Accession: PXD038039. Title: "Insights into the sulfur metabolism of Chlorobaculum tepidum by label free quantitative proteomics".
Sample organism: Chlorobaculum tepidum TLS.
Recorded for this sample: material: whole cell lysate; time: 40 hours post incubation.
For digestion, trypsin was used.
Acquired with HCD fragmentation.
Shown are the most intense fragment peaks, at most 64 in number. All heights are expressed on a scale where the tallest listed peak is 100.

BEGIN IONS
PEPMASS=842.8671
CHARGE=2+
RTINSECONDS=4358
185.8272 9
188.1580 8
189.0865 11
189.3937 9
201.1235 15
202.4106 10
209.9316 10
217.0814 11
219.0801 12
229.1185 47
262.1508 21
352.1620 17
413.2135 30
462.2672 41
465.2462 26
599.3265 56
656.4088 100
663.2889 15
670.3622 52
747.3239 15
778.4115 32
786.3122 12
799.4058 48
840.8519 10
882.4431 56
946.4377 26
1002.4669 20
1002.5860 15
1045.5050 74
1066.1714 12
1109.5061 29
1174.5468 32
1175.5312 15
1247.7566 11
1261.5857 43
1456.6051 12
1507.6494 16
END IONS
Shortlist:
#1 IDMSEYM(+15.99)EAHTVSR, 0.99
PTMs: oxidation on M7
Calculated mass: 1683.7233 Da
Backbone bonds with an ion: 9 of 13
Protein match: Probable chaperone protein ClpB 1 (clpB1, Q8KG79)
Taxon: Chlorobaculum tepidum
Measured neutral mass: 1683.720 Da
Residues the ladder does not order: I1-D2, S4-E5, T11-V12, S13-R14
Fragment annotation:
ion	m/z
y(2)	262.1508
y(4)	462.2672
y(5)	599.3265
y(6)	670.3622
y(7)	799.4058
y(8)	946.4377
y(9)	1109.5061
y(11)^2	663.2889
y(12)	1456.6051
b(2)	229.1185
y(8)-CH4SO	882.4431
y(9)-CH4SO	1045.5050
y(10)-CH4SO	1174.5468
y(11)-CH4SO	1261.5857
y(13)-CH4SO	1507.6494
a(2)	201.1235